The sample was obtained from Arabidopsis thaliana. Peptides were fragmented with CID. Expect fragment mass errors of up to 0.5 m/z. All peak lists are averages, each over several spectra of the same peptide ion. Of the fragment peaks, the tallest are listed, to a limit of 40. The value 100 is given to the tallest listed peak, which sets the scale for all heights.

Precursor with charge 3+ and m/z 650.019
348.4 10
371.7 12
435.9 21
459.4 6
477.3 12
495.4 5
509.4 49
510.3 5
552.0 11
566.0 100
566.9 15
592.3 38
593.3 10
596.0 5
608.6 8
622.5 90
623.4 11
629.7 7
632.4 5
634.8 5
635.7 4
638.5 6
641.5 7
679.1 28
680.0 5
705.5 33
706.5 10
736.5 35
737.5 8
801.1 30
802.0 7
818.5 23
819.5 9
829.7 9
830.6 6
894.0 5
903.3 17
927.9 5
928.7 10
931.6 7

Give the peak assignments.
348.4 [y2] | 435.9 [b7(2+)] | 459.4 [y3-18] | 477.3 [y3] | 509.4 [b8(2+)] | 566.0 [b9(2+)] | 592.3 [y4] | 593.3 [y4+i] | 622.5 [b10(2+)] | 679.1 [b11(2+)] | 705.5 [y5] | 706.5 [y5+i] | 736.5 [b12(2+)] | 801.1 [b13(2+)] | 818.5 [y6] | 819.5 [y6+i] | 829.7 [b14(2+)] | 931.6 [y7]

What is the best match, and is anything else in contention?
[+144.1021]-GFPGTHEFLLLDEGK[+144.1021] (99%)

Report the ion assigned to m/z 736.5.
m/z 736.5 is assigned as b12(2+), that is, the first 12 residues (GFPGTHEFLLLD), charge 2+.